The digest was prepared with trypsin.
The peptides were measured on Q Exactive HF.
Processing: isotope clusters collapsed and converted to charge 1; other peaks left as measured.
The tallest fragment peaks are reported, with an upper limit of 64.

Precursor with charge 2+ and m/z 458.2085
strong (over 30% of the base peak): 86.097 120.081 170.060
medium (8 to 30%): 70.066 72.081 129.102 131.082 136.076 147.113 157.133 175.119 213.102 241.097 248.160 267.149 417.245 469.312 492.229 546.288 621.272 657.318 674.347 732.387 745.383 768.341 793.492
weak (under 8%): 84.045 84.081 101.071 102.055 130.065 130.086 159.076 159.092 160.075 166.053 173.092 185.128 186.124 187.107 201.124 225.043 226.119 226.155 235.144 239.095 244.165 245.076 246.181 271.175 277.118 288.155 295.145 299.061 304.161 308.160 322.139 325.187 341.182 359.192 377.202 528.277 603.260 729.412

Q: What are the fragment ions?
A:
ion	m/z
imm E-18	84.05
imm K-17	84.08
imm E	102.06
imm F	120.08
y1-18	129.10
y1-17	130.09
y1	147.11
y2	248.16
a2	267.15
b2	295.15
y3-18	359.19
y3	377.20
y4	492.23
y5-18	603.26
y5	621.27
y6	768.34

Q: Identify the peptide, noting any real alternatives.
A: FFEDETK
How sure: 99%

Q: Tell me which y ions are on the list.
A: y1, y2, y3, y4, y5 and y6.

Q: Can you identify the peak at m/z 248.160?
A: Identity of m/z 248.160: y2 - the last 2 residues (TK), charge 1+.

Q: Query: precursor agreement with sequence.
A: Taking 458.2084 as the calculated m/z, the error equals +0.3 ppm.

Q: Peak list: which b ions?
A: b2.